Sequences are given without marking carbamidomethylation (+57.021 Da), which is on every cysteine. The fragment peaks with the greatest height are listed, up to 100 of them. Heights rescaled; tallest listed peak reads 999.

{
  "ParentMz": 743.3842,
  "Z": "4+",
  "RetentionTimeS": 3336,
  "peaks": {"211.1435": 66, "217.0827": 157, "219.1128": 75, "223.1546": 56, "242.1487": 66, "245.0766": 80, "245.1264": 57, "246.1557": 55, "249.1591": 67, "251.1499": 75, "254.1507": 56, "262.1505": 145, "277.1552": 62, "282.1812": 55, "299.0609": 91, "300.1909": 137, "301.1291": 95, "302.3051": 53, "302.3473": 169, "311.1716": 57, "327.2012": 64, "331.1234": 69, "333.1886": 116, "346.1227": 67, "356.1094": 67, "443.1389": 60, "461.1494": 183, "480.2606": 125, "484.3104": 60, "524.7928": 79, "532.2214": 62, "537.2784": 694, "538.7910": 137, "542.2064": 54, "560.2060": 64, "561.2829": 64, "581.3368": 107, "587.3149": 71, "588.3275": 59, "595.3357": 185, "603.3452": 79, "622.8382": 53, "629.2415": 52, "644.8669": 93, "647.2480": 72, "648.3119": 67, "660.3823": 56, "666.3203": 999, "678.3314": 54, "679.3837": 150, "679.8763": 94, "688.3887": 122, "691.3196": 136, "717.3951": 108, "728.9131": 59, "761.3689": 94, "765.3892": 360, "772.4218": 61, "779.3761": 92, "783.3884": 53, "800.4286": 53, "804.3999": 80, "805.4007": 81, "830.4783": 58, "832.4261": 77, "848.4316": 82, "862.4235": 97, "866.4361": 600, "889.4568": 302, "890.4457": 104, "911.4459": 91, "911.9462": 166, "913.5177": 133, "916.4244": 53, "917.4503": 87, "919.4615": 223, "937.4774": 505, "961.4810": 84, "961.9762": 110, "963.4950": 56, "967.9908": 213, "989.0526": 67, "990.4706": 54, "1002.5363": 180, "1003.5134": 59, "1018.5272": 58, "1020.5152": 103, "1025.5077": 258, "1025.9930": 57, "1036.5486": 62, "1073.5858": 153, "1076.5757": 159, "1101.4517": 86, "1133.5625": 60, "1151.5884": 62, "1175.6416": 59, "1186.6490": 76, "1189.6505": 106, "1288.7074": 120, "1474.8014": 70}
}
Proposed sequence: IPTKYPNVYLVSVSEEDVATVEGFASR [firm, 99%]
Formula: C134H208N32O44
Calculated monoisotopic mass: 2969.5022 Da
Precursor error: +1.8 ppm
Matched intensity: 58%
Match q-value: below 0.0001
Protein: Protein disulfide reductase/ TlpA-like family protein/ FixW (QR46_1281, A0A132NXA2)
Measured neutral mass: 2969.508 Da
Stretches of unproven order: I1-P2, T3-Y5, P6-V8, V13-D17, S26-R27
Fragment assignments: 211.1435 b2, 217.0827 internal SE, 219.1128 internal FA, 245.0766 internal ED, 245.1264 y2-NH3, 249.1591 internal YL-CO, 262.1505 y2, 277.1552 internal YL, 282.1812 internal LVS-H2O, 300.1909 internal LVS, 311.1716 internal PNV, 327.2012 internal PTK, 333.1886 y3, 346.1227 internal SEE, 461.1494 internal SEED, 480.2606 y4, 537.2784 y5, 538.7910 b9²⁺, 587.3149 internal PTKYP, 595.3357 b10²⁺, 603.3452 b5, 644.8669 b11²⁺, 648.3119 y6-H2O, 666.3203 y6, 679.3837 b12-H2O²⁺, 679.8763 b12-NH3²⁺, 688.3887 b12²⁺, 728.9131 b13-H2O²⁺, 765.3892 y7, 772.4218 b14-H2O²⁺, 848.4316 y8-H2O, 866.4361 y8, 913.5177 b8, 919.4615 y9-H2O, 937.4774 y9, 967.9908 b17²⁺, 1018.5272 y10-H2O, 1020.5152 y19-H2O²⁺, 1036.5486 y10, 1076.5757 b9, 1133.5625 y11-H2O, 1189.6505 b10

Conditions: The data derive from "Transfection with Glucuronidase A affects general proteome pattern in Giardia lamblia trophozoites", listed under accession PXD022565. The sample material stems from Giardia duodenalis assemblage B. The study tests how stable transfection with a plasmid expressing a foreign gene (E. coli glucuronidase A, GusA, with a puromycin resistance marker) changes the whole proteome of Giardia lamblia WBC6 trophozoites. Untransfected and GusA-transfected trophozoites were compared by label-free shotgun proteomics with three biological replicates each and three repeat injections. Experimental condition: strain: WBC6; material: trophozoites; genotype: wild type (untransfected); medium: modified TYI-S-33. Digestion protease: trypsin. The instrument in this experiment was Q Exactive HF; ions were fragmented by HCD.